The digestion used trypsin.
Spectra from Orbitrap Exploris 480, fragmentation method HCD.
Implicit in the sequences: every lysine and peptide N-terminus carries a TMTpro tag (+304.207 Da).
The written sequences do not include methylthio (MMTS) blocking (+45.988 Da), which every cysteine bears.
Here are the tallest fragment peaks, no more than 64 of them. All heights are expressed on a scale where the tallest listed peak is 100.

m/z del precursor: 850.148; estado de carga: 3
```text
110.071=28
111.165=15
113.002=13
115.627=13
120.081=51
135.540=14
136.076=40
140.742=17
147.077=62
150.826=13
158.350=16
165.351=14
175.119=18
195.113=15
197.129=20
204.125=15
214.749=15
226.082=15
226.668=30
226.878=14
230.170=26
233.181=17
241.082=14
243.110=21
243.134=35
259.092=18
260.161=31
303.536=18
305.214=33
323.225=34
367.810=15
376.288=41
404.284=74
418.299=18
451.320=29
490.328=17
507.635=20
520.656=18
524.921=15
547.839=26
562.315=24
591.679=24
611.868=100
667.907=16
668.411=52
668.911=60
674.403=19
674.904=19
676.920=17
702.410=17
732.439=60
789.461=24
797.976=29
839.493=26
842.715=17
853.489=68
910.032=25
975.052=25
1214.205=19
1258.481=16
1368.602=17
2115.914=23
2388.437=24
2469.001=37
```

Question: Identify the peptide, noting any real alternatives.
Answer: KLEDQLQGGQLEEVILQ [0.99]

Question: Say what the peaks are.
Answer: {"147.077": "y1", "243.110": "int(QGG)", "243.134": "y2-NH3", "260.161": "y2", "305.214": "whole tag", "490.328": "b3++", "547.839": "b4++", "611.868": "b5++", "668.411": "b6++", "668.911": "b6++ isotope", "732.439": "b7++", "789.461": "b9++", "853.489": "b10++", "910.032": "b11++"}

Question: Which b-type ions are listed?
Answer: b3, b4, b5, b6, b7, b9, b10 and b11.